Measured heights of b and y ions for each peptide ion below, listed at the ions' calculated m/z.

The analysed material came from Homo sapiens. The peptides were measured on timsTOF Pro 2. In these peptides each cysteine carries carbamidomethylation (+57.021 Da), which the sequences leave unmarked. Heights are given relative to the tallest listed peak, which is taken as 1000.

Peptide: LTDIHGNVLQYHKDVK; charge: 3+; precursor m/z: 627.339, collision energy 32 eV
246.181 <539> [y2]
330.166 <210> [b3]
361.208 <272> [y3]
376.190 <359> [b7²⁺]
395.216 <446> [y6²⁺]
443.250 <261> [b4]
482.267 <385> [b9²⁺]
489.303 <410> [y4]
580.309 <297> [b5]
626.362 <205> [y5]
627.828 <769> [b11²⁺]
637.330 <123> [b6]
650.854 <1000> [y11²⁺]
719.383 <667> [y12²⁺]
751.373 <256> [b7]
775.926 <323> [y13²⁺]
789.425 <190> [y6]
817.918 <754> [b14²⁺]
833.439 <559> [y14²⁺]
850.442 <518> [b8]
867.452 <405> [b15²⁺]
883.963 <451> [y15²⁺]
917.484 <523> [y7]
963.526 <338> [b9]
1091.584 <292> [b10]

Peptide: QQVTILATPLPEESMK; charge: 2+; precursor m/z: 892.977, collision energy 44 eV
257.124 <869> [b2]
570.325 <384> [b5]
720.323 <91> [y6]
833.407 <384> [y7]
855.493 <515> [b8]
930.460 <616> [y8]
1031.508 <636> [y9]
1102.545 <556> [y10]
1215.629 <1000> [y11]
1328.713 <667> [y12]

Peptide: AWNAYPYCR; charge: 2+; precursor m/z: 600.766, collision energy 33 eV
258.124 <456> [b2]
372.167 <166> [b3]
443.204 <65> [b4]
498.213 <367> [y3]
595.266 <1000> [y4]
758.329 <757> [y5]
829.366 <231> [y6]
943.409 <740> [y7]

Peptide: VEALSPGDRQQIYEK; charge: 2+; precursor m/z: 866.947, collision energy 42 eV
300.155 <1000> [b3]
413.239 <508> [b4]
439.219 <746> [y3]
500.271 <746> [b5]
769.373 <551> [b8]
964.521 <559> [y7]
1181.591 <373> [b11]
1233.622 <678> [y10]
1294.675 <280> [b12]
1320.654 <458> [y11]
1457.738 <347> [b13]
1504.775 <373> [y13]

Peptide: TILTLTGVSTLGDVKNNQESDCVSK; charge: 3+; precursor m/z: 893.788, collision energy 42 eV
429.271 <778> [b4]
542.355 <590> [b5]
695.303 <598> [y6]
700.424 <436> [b7]
824.345 <436> [y7]
886.524 <308> [b9]
940.936 <556> [y17²⁺]
1018.981 <1000> [y19²⁺]
1066.447 <385> [y9]
1069.505 <632> [y20²⁺]
1126.047 <308> [y21²⁺]
1176.571 <752> [y22²⁺]
1233.113 <402> [y23²⁺]
1267.126 <727> [b24²⁺]

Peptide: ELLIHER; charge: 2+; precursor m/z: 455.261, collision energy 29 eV
243.134 <186> [b2]
304.162 <235> [y2]
356.218 <91> [b3]
441.220 <1000> [y3]
554.305 <373> [y4]
606.361 <124> [b5]
667.389 <248> [y5]
735.404 <154> [b6]
780.473 <121> [y6]

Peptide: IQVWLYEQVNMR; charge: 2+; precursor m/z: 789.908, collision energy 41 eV
242.150 <763> [b2]
341.218 <706> [b3]
420.202 <387> [y3]
519.271 <469> [y4]
527.298 <419> [b4]
640.382 <69> [b5]
647.329 <469> [y5]
776.372 <462> [y6]
803.445 <244> [b6]
939.435 <1000> [y7]
1052.519 <363> [y8]
1060.546 <262> [b8]
1238.599 <575> [y9]
1337.667 <650> [y10]
1465.726 <494> [y11]